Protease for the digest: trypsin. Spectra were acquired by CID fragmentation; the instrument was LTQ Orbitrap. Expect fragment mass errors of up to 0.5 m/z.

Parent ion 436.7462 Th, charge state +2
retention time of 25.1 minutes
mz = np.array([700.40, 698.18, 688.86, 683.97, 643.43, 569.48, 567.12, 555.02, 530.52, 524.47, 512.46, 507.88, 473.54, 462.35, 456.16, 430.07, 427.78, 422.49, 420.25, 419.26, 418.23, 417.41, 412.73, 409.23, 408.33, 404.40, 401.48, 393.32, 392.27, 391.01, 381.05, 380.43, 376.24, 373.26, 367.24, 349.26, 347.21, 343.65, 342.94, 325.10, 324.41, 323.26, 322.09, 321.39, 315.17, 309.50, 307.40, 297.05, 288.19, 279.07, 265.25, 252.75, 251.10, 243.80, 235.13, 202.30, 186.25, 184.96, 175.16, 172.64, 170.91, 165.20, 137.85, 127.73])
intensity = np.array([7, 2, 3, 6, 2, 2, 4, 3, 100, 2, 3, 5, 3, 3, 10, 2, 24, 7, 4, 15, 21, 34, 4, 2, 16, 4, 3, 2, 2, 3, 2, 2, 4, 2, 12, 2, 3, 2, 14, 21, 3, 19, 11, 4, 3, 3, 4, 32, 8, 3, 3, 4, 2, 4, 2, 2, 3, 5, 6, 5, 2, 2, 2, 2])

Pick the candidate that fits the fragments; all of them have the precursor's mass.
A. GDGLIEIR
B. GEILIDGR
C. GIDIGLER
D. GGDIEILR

GDGLIEIR, candidate A. Series b and y, matched ions: 13 for A, 5 for B, 7 for C and 10 for D.

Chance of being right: 99%
Assigned peaks:
* 175.16 = y1
* 288.19 = y2
* 417.41 = y3
* 530.52 = y4
* 643.43 = y5
* 322.09 = y5++
* 700.40 = y6
* 408.33 = y7++
* 342.94 = b4
* 456.16 = b5
* 325.10 = b4-H2O
* 427.78 = parent-H2O++